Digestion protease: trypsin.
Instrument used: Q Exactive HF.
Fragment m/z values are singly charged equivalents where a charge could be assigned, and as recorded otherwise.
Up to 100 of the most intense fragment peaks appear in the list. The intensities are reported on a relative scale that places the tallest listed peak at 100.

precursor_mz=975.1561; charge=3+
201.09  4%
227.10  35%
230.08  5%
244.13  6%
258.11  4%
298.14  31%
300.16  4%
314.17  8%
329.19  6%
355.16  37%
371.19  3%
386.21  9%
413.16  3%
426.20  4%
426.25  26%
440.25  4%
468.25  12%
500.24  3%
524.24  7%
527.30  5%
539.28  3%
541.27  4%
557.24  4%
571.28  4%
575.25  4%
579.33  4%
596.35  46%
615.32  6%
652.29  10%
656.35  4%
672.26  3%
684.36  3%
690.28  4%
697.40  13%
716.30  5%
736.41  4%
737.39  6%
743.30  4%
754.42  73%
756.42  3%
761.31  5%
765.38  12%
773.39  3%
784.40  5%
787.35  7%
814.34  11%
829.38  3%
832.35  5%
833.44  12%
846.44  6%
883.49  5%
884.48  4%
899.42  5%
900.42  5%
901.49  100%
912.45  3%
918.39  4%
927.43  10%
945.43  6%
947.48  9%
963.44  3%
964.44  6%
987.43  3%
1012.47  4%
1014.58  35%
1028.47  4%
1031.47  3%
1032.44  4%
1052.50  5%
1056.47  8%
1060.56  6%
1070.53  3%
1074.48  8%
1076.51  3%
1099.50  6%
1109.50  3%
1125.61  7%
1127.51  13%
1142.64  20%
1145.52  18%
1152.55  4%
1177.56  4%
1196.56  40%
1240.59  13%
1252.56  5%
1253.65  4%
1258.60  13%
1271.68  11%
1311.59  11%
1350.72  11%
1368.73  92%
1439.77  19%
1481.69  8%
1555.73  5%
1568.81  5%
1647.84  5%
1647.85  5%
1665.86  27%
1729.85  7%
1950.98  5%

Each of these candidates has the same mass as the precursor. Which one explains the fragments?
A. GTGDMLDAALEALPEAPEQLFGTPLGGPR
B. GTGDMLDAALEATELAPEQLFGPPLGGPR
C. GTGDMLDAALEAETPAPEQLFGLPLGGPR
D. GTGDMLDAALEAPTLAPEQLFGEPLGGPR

Select A (GTGDMLDAALEALPEAPEQLFGTPLGGPR). The b and y ion matches total 23 for A, 10 for B, 10 for C and 10 for D.

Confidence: very high
Matched peaks:
int(EA): 201.09
int(PE): 227.10
int(EQ): 258.11
int(PEA): 298.14
int(LDA): 300.16
y3: 329.19
int(PEQ): 355.16
int(EQL): 371.19
y4: 386.21
int(APEQ): 426.20
int(PEQL): 468.25
int(PEAPE): 524.24
b6-H2O: 557.24
b6: 575.25
y6-NH3: 579.33
y6: 596.35
int(PEAPEQ): 652.29
b7: 690.28
y7: 697.40
y8-H2O: 736.41
y8-NH3: 737.39
b8-H2O: 743.30
y8: 754.42
b8: 761.31
b9-H2O: 814.34
b9: 832.35
y16^2: 833.44
y9-H2O: 883.49
y9-NH3: 884.48
y9: 901.49
b10-H2O: 927.43
b10: 945.43
y10: 1014.58
b11-H2O: 1056.47
b11: 1074.48
y11-NH3: 1125.61
b12-H2O: 1127.51
y11: 1142.64
b12: 1145.52
b13-H2O: 1240.59
y12-H2O: 1253.65
b13: 1258.60
y12: 1271.68
y13-H2O: 1350.72
y13: 1368.73
y14: 1439.77
b16: 1555.73
y15: 1568.81
y16-H2O: 1647.85
y16: 1665.86